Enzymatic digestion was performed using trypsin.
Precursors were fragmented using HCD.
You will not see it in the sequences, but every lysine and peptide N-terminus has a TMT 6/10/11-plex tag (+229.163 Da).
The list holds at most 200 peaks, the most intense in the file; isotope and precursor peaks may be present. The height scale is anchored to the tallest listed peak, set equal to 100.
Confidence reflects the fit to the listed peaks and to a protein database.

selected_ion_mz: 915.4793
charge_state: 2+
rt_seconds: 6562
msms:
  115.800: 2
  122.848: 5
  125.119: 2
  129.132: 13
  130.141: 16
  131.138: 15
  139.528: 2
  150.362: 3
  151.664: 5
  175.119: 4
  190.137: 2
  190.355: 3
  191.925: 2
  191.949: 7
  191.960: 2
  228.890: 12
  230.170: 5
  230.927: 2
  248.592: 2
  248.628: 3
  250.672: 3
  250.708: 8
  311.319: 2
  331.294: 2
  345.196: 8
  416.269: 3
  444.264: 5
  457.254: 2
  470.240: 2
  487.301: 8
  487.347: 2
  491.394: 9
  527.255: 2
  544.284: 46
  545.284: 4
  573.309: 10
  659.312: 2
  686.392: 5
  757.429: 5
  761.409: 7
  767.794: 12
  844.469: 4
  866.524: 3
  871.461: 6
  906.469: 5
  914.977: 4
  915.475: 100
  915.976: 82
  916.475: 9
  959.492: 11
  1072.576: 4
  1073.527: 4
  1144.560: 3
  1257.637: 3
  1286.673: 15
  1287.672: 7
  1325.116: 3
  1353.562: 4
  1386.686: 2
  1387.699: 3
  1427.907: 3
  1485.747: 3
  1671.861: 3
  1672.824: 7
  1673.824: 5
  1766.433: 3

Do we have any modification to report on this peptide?
None.

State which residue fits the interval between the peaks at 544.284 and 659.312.
The observed gap, 115.028, agrees with the residue mass of aspartate (D), 115.027.

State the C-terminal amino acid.
Residue: arginine (R).

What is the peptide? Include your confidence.
1. DVELASDLVDGPQSR (99%)

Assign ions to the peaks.
129.132  tag reporter
130.141  tag reporter
131.138  tag reporter
175.119  y1
230.170  intact tag
345.196  b1
416.269  a2
444.264  b2
470.240  y4-NH3
527.255  y5-NH3
544.284  y5
545.284  y5 isotope
573.309  b3
659.312  y6
686.392  b4
757.429  b5
844.469  b6
871.461  y8
906.469  precursor-H2O^2+
915.475  precursor^2+
915.976  precursor^2+ isotope
916.475  precursor^2+ 2nd isotope
959.492  b7
1072.576  b8
1073.527  y10
1144.560  y11
1257.637  y12
1286.673  b10
1287.672  b10 isotope
1386.686  y13
1387.699  y13 isotope
1485.747  y14

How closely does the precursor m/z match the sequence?
theoretical_mz=915.4758; error=+3.9 ppm.

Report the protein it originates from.
Aspartate carbamoyltransferase (pyrB, A0A508Z707), residues 271 to 285.

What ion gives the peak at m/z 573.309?
m/z 573.309 is labelled b3, which refers to the first 3 residues (DVE), charge 1+.